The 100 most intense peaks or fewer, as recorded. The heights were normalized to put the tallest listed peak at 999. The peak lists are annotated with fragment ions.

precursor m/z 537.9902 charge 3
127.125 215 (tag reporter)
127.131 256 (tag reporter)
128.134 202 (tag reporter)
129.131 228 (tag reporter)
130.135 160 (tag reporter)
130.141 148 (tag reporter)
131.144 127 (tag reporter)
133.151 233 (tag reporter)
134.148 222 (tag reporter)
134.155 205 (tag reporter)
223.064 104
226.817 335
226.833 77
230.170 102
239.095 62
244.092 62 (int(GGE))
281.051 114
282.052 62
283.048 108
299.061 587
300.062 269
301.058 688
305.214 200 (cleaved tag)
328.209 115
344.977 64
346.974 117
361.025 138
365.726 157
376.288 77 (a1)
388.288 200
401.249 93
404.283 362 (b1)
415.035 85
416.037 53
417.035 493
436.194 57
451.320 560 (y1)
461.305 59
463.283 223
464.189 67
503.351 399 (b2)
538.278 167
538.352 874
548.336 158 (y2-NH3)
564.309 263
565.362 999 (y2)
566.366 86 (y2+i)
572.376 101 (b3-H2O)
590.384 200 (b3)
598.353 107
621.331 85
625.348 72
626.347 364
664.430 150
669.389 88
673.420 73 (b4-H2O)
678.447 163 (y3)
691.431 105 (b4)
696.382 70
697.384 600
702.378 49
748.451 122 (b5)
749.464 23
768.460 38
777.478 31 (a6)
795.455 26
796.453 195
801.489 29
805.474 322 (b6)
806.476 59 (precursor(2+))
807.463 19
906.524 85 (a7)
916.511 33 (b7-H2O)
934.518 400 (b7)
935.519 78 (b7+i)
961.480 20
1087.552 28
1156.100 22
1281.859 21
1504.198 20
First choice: (+304.21)-VVSTGGELNK(+304.21)
Conf.: 0.99
PTMs: a TMTpro tag on the N-terminus and a TMTpro tag on K10
Share of listed intensity explained: 46%
Backbone bonds with an ion: 9 of 9
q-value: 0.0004
Observed mass: 1610.949 Da
Likely interfering peptide: (+304.21)-GTYAVINPNDHVNK(+304.21) (4+, m/z 538.30): 463.283 = b2, 626.347 = b3, 664.430 = y3, 697.384 = b4, 796.453 = b5, 801.489 = y4

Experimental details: The protease here was trypsin. Acquisition was done on Orbitrap Fusion Lumos.